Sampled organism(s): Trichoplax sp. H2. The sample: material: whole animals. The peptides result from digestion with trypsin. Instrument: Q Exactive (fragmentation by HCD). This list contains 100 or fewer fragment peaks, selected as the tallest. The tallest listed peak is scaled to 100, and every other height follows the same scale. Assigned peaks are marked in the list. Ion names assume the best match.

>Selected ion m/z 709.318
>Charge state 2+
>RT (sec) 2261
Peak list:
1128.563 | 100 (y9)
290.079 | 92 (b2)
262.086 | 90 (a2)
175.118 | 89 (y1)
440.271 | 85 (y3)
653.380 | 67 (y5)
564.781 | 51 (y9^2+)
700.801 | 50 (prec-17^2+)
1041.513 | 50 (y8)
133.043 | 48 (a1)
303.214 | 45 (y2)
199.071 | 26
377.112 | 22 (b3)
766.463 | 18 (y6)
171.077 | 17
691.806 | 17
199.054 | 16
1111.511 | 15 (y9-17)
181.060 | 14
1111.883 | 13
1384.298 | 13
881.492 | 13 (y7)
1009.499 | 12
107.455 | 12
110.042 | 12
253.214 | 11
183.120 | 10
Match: C[+57.0215]ESC[+57.0215]DINVHKR (99%)
Modified residues: carbamidomethylation on C1 and carbamidomethylation on C4
Chemical formula: C55H92N20O20S2
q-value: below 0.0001
Precursor neutral mass: 1416.621 Da